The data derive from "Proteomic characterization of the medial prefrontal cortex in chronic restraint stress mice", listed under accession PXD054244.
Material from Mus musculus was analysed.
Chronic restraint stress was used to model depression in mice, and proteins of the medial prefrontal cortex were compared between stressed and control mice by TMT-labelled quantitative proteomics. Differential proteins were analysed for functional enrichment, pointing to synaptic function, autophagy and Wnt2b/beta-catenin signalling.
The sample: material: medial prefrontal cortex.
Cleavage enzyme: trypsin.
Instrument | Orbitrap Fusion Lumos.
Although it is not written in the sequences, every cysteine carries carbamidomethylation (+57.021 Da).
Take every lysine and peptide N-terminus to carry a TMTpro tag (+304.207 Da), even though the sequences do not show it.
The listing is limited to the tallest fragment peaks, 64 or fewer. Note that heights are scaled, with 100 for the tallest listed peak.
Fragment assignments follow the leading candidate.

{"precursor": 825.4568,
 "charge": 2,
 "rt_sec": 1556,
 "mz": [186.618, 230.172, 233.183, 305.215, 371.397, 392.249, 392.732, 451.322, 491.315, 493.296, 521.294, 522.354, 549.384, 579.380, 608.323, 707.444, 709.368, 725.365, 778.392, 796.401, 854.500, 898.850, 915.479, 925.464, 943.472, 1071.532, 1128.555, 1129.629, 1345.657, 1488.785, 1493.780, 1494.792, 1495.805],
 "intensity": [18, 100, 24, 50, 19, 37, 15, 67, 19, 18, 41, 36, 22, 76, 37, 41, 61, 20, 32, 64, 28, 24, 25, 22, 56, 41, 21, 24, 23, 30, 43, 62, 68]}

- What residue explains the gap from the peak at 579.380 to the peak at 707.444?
  They sit 128.064 apart, and that matches glutamine (Q) (residue mass 128.059).

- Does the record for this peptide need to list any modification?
  No, none.

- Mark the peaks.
  y1+ 451.322 | y2+ 522.354 | y3+ 579.380 | y4+ 707.444 | y5+ 854.500 | y8+ 1129.629 | b1+ 392.249 | b2+ 521.294 | b3+ 608.323 | b4+ 709.368 | b5+ 796.401 | b6+ 943.472 | b7+ 1071.532 | b8+ 1128.555 | b5-H2O+ 778.392 | b6-H2O+ 925.464 | a2+ 493.296 | a6+ 915.479 | intact tag 305.215

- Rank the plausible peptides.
  SESTSFQGAK (99%)

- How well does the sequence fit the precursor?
  Referenced to the computed m/z of 825.4531, the error is +4.4 ppm.

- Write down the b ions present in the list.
  b1, b2, b3, b4, b5, b6, b7 and b8.